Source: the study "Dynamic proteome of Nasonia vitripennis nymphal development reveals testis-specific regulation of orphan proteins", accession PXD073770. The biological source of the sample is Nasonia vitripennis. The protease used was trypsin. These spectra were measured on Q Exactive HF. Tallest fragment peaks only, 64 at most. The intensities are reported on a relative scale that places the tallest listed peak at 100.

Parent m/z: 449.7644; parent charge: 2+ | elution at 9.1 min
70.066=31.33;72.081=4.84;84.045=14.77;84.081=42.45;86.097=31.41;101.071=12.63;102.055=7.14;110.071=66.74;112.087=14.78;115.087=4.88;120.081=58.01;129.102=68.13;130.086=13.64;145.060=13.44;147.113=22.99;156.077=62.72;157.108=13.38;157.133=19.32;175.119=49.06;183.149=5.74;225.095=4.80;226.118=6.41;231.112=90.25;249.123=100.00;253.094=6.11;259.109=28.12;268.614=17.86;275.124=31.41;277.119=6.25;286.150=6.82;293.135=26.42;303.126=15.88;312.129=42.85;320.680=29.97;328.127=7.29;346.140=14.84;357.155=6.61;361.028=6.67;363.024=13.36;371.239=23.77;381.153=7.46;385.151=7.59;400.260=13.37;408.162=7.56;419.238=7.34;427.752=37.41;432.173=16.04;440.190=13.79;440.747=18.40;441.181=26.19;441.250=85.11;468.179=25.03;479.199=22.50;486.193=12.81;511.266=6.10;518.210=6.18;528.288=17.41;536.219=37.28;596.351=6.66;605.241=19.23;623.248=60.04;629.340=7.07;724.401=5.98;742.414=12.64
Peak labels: 70.066 = imm(P); 84.045 = imm(Q-NH3); 86.097 = imm(L/I); 101.071 = imm(Q); 112.087 = imm(R-NH3); 157.108 = y1-H2O+; 175.119 = y1+; 286.150 = y2-NH3+; 371.239 = b3+; 441.250 = p-NH3++; 511.266 = y4-NH3+; 528.288 = y4+; 596.351 = b5+; 629.340 = y5+; 742.414 = y6+
Call: RLTPQQR (99%)
Modified residues: none
Matched intensity: 22%
Backbone bonds with an ion: 5 of 6